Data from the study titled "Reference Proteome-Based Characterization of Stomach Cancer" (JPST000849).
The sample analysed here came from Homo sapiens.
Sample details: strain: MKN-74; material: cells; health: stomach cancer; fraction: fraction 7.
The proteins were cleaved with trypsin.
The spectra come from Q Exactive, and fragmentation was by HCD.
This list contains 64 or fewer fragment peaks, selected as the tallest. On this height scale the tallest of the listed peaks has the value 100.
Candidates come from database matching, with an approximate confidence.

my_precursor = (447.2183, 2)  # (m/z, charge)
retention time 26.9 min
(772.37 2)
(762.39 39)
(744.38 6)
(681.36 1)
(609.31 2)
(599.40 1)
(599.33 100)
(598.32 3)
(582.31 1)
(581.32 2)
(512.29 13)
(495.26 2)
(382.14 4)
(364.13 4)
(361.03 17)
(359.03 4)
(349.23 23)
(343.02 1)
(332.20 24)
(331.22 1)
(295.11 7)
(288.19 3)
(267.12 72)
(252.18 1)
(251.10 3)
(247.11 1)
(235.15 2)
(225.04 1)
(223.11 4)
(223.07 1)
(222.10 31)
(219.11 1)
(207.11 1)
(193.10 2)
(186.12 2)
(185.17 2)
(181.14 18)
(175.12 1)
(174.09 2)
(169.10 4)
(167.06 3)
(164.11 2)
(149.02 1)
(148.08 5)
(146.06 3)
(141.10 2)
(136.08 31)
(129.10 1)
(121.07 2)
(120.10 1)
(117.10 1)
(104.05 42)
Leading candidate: MYSYPAR[+6.0201] (confident, 99%)
PTMs: a heavy SILAC label on R7
Chemical formula: C34[13C]6H58N10O11S
Monoisotopic mass: 892.4209 Da
Precursor mass error: +1.3 ppm
Cleavages seen: 6 of 6
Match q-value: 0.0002
Species: Homo sapiens
Measured neutral mass: 892.422 Da
Order not fixed by the main ion series: none
Explained peaks:
181.14,y1 +R[+6.0201]
252.18,y2 +A
349.23,y3 +P
512.29,y4 +Y
599.33,y5 +S
762.39,y6 +Y
295.11,b2 +MY
382.14,b3 +S
164.11,y1-NH3
235.15,y2-NH3
332.20,y3-NH3
495.26,y4-NH3
581.32,y5-H2O
744.38,y6-H2O
364.13,b3-H2O
267.12,a2
141.10,PA-CO internal
169.10,PA internal
223.11,YS-CO internal
251.10,YS internal
104.05,Imm-M
136.08,Imm-Y